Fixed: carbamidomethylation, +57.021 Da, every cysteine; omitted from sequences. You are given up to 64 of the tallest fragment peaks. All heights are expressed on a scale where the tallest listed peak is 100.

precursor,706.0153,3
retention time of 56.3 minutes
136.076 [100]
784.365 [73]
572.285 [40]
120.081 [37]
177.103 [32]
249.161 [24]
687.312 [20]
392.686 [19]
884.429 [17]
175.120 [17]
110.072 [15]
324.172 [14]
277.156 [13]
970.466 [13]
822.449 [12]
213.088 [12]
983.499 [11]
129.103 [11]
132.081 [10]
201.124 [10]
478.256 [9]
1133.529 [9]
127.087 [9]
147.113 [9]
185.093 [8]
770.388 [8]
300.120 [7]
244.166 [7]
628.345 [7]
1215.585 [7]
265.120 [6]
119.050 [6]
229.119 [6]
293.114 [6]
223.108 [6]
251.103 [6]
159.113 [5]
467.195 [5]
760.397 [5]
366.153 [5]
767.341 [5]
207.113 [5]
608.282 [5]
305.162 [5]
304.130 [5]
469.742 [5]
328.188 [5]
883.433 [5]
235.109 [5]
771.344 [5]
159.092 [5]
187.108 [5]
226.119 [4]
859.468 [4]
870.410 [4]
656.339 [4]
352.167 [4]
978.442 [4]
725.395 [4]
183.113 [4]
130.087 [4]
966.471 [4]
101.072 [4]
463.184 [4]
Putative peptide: LYLEHNNVYSVPDSYFR, probability 99%
Chemical formula: C98H138N24O29
Calculated mass: 2115.0062 Da
Matched intensity: 69%
Bond coverage: 11 of 16
Protein: Fibromodulin (FMOD, A0A9L0QXV6)
Location: 249-265
Observed mass: 2115.024 Da
Peak labels: 136.076: Imm-Y | 784.365: y6 | 572.285: y4 | 120.081: Imm-F | 249.161: a2 | 687.312: y5 | 392.686: y6++ | 884.429: b7 | 175.120: y1 | 110.072: Imm-H | 277.156: b2 | 970.466: y8 | 213.088: internal-PD | 983.499: b8 | 1133.529: y9 | 185.093: internal-PD-CO | 770.388: b6 | 300.120: internal-PDS | 628.345: a5 | 1215.585: b10-H2O | 223.108: internal-YS-CO | 251.103: internal-YS | 159.113: internal-SV-CO | 366.153: internal-HNN | 767.341: y6-NH3 | 305.162: y2-NH3 | 883.433: y7 | 187.108: internal-SV | 656.339: b5 | 966.471: b8-NH3 | 463.184: internal-PDSY

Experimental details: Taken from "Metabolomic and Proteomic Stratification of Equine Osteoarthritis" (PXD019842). Source species: Equus caballus. The sample: material: synovial fluid; extract: ProteoMiner depleted. The peptides result from digestion with trypsin. Run on Q Exactive.